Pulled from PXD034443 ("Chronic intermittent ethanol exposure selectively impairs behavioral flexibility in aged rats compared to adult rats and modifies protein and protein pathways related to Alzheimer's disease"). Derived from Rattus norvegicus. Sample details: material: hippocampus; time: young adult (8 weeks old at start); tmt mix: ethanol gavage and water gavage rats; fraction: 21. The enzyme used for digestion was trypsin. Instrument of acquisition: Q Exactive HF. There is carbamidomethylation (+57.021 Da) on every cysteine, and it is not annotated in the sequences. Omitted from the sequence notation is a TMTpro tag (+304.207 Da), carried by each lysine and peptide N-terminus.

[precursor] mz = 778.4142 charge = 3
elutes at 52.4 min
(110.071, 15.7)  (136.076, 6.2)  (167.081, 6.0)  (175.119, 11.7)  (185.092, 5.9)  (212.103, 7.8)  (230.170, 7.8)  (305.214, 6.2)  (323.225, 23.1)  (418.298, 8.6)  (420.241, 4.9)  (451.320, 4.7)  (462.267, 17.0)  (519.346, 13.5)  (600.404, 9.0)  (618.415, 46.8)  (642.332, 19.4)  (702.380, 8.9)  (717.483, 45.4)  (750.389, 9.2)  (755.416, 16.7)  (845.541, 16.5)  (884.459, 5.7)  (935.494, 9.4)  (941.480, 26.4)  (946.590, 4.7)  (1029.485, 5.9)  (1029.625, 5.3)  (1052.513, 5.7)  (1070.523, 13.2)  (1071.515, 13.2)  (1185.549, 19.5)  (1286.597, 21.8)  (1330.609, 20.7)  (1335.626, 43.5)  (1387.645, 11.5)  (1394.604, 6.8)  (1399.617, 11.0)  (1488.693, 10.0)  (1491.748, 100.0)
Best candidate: ITVVQTTTDEGELGSHSVR
Match probability: 99%
Calculated monoisotopic mass: 2332.2195 Da | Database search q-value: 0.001 | Protein: Microtubule-associated protein 2 (Map2, P15146) | Residues: 1299-1317 | Organism: Rattus norvegicus | Peptide ends: one end was not made by the enzyme | Order not shown by the fragments: G14-V18
Fragment annotation:
110.07: immonium H
175.12: y1+
305.21: intact tag
418.30: b1+
519.35: b2+
600.40: b3-H2O+
618.42: b3+
642.33: y6+
717.48: b4+
755.42: y7+
845.54: b5+
884.46: y8+
941.48: y9+
946.59: b6+
1029.63: b7-H2O+
1052.51: y10-H2O+
1070.52: y10+
1185.55: y11+
1286.60: y12+
1387.65: y13+
1488.69: y14+